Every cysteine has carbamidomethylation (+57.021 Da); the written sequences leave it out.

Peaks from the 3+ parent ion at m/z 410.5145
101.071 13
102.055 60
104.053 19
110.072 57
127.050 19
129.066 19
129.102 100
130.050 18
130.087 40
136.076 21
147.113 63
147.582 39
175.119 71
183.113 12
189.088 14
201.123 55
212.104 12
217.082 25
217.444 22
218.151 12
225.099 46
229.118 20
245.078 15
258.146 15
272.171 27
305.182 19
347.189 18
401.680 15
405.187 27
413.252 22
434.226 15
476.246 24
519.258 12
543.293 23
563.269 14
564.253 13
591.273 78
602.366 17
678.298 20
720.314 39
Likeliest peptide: HSPTEDEESAK, confident, 99%
Modified residues: none; Formula: C49H76N14O23; Precursor mass error: +0.7 ppm; Intensity explained: 46%; From protein: Microtubule-associated protein 1B (MAP1B, P46821); Measured neutral mass: 1228.522 Da; Order taken from the database: H1-S2, P3-T4
Assignments:
101.071 13 ?
102.055 60 E immonium
104.053 19 ?
110.072 57 H immonium
127.050 19 ?
129.066 19 ?
129.102 100 y1-H2O
130.050 18 ?
130.087 40 y1-NH3
136.076 21 ?
147.113 63 y1
147.582 39 ?
175.119 71 ?
183.113 12 ?
189.088 14 ?
201.123 55 y2-NH3
212.104 12 b4²⁺
217.082 25 ?
217.444 22 ?
218.151 12 y2
225.099 46 b2
229.118 20 ?
245.078 15 ?
258.146 15 ?
272.171 27 ?
305.182 19 y3
347.189 18 ?
401.680 15 ?
405.187 27 b4-H2O
413.252 22 ?
434.226 15 y4
476.246 24 ?
519.258 12 ?
543.293 23 ?
563.269 14 y5
564.253 13 ?
591.273 78 ?
602.366 17 ?
678.298 20 y6
720.314 39 ?

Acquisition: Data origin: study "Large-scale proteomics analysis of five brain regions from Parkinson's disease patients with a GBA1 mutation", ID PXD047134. Sample species: Homo sapiens. Conditions of this sample: material: brain tissue; clinical group: idiopathic Parkinson's disease. Proteolytic enzyme: trypsin. The measurements used Q Exactive HF as the mass spectrometer and HCD for fragmentation.